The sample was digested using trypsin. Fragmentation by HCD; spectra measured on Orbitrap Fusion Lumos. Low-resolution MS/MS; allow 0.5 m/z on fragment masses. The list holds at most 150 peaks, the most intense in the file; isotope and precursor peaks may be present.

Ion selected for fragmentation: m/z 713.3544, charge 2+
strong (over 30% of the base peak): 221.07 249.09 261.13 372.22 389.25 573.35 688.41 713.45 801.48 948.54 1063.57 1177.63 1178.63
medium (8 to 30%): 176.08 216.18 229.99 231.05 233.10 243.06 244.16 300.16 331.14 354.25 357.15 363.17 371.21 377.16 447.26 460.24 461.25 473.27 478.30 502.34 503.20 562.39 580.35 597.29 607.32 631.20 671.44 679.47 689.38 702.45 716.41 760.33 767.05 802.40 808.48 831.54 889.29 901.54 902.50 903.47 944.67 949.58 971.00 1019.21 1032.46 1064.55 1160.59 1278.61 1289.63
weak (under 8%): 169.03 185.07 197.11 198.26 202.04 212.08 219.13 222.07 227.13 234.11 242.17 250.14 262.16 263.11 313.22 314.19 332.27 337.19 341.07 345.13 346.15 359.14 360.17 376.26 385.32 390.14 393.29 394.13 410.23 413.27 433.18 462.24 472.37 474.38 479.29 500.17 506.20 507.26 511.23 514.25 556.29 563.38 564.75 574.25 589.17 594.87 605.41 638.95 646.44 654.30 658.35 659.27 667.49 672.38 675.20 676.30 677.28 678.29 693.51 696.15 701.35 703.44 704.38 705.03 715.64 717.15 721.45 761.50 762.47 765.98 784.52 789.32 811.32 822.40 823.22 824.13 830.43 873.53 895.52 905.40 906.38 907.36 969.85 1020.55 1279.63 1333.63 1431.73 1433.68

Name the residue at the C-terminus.
The residue is lysine (K).

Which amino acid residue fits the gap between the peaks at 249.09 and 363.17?
They sit 114.08 apart, and that matches asparagine (N) (residue mass 114.04).

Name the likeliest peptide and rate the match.
1. FTNDFIDAIQNK (prob. 99%)

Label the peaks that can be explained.
261.13 y2 | 389.25 y3 | 502.34 y4 | 573.35 y5 | 688.41 y6 | 801.48 y7 | 948.54 y8 | 1063.57 y9 | 1177.63 y10 | 1278.61 y11 | 249.09 b2 | 363.17 b3 | 478.30 b4 | 1279.63 b11 | 244.16 y2-NH3 | 371.21 y3-H2O | 372.22 y3-NH3 | 556.29 y5-NH3 | 1160.59 y10-NH3 | 346.15 b3-NH3 | 460.24 b4-H2O | 607.32 b5-H2O | 907.36 b8-NH3 | 1020.55 b9-NH3 | 221.07 a2 | 597.29 a5 | 390.14 y3 isotope | 479.29 b4 isotope | 503.20 y4 isotope | 574.25 y5 isotope | 689.38 y6 isotope | 802.40 y7 isotope | 949.58 y8 isotope | 1064.55 y9 isotope | 1178.63 y10 isotope

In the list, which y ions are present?
y2, y3, y4, y5, y6, y7, y8, y9, y10 and y11.

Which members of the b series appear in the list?
b2, b3, b4 and b11.

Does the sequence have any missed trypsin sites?
No.

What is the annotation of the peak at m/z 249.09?
Ion: b2. m/z: 249.09. Corresponds to the first 2 residues (FT), charge 1+.